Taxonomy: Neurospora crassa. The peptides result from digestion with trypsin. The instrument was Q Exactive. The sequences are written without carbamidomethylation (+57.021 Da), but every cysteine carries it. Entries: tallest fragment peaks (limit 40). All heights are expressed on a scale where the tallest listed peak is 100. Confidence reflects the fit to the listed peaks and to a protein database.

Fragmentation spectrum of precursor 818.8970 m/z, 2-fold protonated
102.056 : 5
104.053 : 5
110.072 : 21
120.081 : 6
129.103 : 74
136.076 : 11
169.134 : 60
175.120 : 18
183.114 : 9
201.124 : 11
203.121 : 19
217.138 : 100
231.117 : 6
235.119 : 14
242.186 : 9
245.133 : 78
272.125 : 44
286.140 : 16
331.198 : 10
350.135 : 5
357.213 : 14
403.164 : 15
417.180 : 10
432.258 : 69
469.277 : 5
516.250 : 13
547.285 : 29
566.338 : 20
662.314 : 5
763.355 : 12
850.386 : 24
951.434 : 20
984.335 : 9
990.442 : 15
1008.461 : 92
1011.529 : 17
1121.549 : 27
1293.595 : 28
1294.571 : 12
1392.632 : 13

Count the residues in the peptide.
It contains 16 residues.

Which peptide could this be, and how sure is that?
* IMVGDIGTSTDDGLSR (99%)

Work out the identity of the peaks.
217.138 = a2 | 1008.461 = y10 | 245.133 = b2 | 432.258 = y4 | 272.125 = internal VGD | 547.285 = y5 | 1293.595 = y13 | 1121.549 = y11 | 850.386 = y8 | 951.434 = y9 | 203.121 = internal MV-CO | 175.120 = y1 | 286.140 = internal GDI | 403.164 = internal MVGD | 990.442 = y10-H2O | 516.250 = b5 | 763.355 = y7 | 201.124 = internal LS | 417.180 = y8-NH3 2+ | 183.114 = internal LS-H2O | 231.117 = internal MV | 662.314 = y6 | 104.053 = imm. M

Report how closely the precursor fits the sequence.
Calc. m/z 818.8960, error +1.2 ppm.

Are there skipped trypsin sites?
None were missed.